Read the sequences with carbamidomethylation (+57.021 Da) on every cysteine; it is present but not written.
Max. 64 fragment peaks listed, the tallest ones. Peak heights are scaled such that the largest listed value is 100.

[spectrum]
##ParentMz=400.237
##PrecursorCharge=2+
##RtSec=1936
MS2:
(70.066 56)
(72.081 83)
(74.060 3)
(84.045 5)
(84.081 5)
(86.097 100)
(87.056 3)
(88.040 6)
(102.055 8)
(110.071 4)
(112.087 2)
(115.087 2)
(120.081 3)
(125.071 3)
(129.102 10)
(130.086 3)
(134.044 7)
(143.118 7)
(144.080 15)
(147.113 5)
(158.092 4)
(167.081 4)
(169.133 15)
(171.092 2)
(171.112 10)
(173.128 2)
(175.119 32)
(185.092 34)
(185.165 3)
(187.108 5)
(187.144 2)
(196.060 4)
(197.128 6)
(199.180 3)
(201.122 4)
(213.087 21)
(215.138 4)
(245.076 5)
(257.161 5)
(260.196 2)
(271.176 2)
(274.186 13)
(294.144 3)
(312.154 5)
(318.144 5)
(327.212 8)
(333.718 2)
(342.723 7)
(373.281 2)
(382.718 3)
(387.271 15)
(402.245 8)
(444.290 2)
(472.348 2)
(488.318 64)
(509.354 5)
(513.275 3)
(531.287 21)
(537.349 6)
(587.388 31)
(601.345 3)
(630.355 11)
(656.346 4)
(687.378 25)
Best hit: DPVTLVR, 99%
Modifications: none; Formula: C35H62N10O11; Monoisotopic mass: 798.4600 Da; Bonds covered: 6 of 6; Source protein: DoxX family protein (RAM_47365, A0A9R0UGY9); Position in protein: 50-56; Taxon: Amycolatopsis mediterranei; Neutral mass: 798.459 Da; Residues the ladder does not order: none
Annotation: 175.119 y1 +R; 274.186 y2 +V; 387.271 y3 +L; 488.318 y4 +T; 587.388 y5 +V; 342.723 y6^2 +P; 213.087 b2 +DP; 312.154 b3 +V; 158.092 y1-17; 257.161 y2-17; 333.718 y6-18^2; 294.144 b3-18; 88.040 a1; 185.092 a2; 169.133 int PV-28; 173.128 int VT-28; 187.144 int TL-28; 197.128 int PV; 201.122 int VT; 215.138 int TL; 70.066 imm P; 72.081 imm V; 74.060 imm T; 86.097 imm L/I; 112.087 imm R-17

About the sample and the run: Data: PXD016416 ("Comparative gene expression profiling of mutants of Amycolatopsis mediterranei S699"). The origin of the sample is Amycolatopsis mediterranei S699. Recorded for this sample: material: cells. Proteolysis: trypsin. The mass spectrometer was Q Exactive.